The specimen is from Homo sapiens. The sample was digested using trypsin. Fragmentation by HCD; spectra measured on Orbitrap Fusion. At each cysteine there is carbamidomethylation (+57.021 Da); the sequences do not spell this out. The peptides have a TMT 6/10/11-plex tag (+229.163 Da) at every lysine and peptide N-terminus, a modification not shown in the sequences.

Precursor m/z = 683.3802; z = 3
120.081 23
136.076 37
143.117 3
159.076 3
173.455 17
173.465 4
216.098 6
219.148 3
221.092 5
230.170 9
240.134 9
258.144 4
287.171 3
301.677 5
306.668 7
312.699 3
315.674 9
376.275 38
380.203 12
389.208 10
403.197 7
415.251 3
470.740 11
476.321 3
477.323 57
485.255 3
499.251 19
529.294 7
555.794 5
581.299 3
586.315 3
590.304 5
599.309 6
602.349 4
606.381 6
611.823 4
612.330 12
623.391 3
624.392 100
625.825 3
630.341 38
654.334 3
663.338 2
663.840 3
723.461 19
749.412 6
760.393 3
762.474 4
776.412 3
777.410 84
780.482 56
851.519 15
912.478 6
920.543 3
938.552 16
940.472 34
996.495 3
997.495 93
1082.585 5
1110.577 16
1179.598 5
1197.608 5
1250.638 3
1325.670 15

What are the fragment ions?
{"y1": 376.275, "y2": 477.323, "y3": 624.392, "y3++": 312.699, "y4": 723.461, "y5": 780.482, "y6": 851.519, "y7": 938.552, "b2": 415.251, "b3": 529.294, "b4": 630.341, "b5": 777.410, "b6": 940.472, "b7": 997.495, "b8": 1110.577, "b9": 1197.608, "b11": 1325.670, "y3-H2O": 606.381, "y5-H2O": 762.474, "y7-H2O": 920.543, "b4-H2O": 612.330, "b9-H2O": 1179.598, "b10-H2O": 1250.638, "a4": 602.349, "a5": 749.412, "a6": 912.478, "a8": 1082.585, "int(SA)": 159.076, "int(NT)": 216.098, "int(YG)": 221.092, "int(GLS-H2O)": 240.134, "int(GLS)": 258.144, "imm(F)": 120.081, "imm(Y)": 136.076, "tag ion": 230.170}

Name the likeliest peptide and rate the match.
ANNTFYGLSAGVFTK
Probability: 99%
Alternatives: none in contention

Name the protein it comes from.
Aldehyde dehydrogenase 1A1 (ALDH1A1, P00352), residues 421 to 435.

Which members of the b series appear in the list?
b2, b3, b4, b5, b6, b7, b8, b9 and b11.

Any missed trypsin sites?
None.